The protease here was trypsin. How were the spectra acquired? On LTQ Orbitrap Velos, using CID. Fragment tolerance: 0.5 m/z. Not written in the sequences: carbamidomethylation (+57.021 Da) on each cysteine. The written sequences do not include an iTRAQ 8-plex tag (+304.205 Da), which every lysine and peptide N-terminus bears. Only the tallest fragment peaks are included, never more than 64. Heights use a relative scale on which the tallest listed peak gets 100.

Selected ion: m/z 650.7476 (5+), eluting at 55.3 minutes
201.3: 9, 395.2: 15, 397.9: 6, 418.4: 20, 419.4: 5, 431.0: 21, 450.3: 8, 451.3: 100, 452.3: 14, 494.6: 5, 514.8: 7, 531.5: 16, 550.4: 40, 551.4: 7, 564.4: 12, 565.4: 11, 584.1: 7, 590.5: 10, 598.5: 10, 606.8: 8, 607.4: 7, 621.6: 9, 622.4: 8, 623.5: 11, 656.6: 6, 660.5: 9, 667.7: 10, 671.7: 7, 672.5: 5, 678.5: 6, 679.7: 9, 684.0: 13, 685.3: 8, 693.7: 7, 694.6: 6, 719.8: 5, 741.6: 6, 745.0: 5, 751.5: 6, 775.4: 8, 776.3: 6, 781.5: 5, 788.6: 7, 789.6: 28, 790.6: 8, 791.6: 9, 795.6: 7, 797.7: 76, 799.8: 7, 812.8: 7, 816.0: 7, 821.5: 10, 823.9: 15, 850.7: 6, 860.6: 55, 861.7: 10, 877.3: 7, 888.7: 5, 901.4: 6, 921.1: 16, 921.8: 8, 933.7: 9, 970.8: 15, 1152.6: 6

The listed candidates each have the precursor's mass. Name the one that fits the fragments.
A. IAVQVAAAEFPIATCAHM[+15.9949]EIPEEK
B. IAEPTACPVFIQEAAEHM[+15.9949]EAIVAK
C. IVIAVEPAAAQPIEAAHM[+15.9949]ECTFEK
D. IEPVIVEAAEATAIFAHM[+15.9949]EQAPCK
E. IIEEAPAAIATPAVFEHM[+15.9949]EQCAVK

E, sequence IIEEAPAAIATPAVFEHM[+15.9949]EQCAVK. Series b and y, matched ions: 7 for A, 8 for B, 7 for C, 6 for D and 18 for E.

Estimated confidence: very strong, 99%
Peak labels: 418.4 -> b1, 419.4 -> b1 isotope, 431.0 -> b5^2+, 451.3 -> y1, 452.3 -> y1 isotope, 531.5 -> b2, 550.4 -> y2, 551.4 -> y2 isotope, 590.5 -> y12^3+, 621.6 -> y3, 660.5 -> b3, 781.5 -> y4, 789.6 -> b4, 790.6 -> b4 isotope, 797.7 -> y19^3+, 821.5 -> y20^3+, 860.6 -> b5, 861.7 -> b5 isotope, 933.7 -> y13^2+